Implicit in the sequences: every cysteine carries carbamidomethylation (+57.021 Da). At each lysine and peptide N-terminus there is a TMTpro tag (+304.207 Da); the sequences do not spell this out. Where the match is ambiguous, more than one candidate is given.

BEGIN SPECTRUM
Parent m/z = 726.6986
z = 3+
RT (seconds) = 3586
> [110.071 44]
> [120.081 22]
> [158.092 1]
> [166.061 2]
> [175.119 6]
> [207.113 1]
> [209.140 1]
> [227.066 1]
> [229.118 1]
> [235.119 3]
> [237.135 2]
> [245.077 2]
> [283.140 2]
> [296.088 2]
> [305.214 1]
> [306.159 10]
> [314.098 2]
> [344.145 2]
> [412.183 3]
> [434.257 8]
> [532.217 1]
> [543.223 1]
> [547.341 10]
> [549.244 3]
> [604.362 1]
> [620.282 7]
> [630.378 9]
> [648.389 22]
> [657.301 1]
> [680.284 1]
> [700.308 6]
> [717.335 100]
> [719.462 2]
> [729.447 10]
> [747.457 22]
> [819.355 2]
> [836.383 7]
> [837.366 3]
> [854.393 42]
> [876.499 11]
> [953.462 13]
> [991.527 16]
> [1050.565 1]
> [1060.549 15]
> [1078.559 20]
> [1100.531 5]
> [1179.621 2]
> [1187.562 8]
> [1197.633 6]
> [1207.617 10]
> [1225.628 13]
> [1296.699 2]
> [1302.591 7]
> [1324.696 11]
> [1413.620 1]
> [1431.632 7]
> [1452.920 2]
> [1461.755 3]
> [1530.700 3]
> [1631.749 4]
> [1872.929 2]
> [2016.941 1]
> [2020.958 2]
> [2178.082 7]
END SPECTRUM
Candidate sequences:
#1 EITVEDSFVHPANEMR [99%]
Bonds covered: 14 of 15
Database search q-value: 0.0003
Observed mass: 2177.074 Da
Order not shown by the fragments: N13-E14
Fragment assignments: {"110.071": "Imm-H", "120.081": "Imm-F", "158.092": "y1-NH3", "175.119": "y1", "209.140": "internal VH-CO", "227.066": "internal ED-H2O", "229.118": "internal VE", "235.119": "internal HP", "237.135": "internal VH", "245.077": "internal ED", "283.140": "internal PAN", "305.214": "tag ion", "306.159": "y2", "344.145": "internal VED", "412.183": "internal PANE", "434.257": "b1", "532.217": "y4-NH3", "543.223": "internal PANEM", "547.341": "b2", "549.244": "y4", "620.282": "y5", "630.378": "b3-H2O", "648.389": "b3", "700.308": "y6-NH3", "717.335": "y6", "719.462": "a4", "729.447": "b4-H2O", "747.457": "b4", "836.383": "y7-H2O", "837.366": "y7-NH3", "854.393": "y7", "876.499": "b5", "953.462": "y8", "991.527": "b6", "1050.565": "a7", "1060.549": "b7-H2O", "1078.559": "b7", "1100.531": "y9", "1187.562": "y10", "1197.633": "a8", "1207.617": "b8-H2O", "1225.628": "b8", "1296.699": "a9", "1302.591": "y11", "1324.696": "b9", "1413.620": "y12-H2O", "1431.632": "y12", "1461.755": "b10", "1530.700": "y13", "1631.749": "y14", "1872.929": "b14", "2178.082": "precursor"}

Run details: Derived from Rattus norvegicus. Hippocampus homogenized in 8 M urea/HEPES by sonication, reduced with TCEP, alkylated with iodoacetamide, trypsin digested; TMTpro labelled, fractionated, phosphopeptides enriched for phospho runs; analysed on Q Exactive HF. Protein cleavage by trypsin. The mass spectrometer used for acquisition was Q Exactive HF.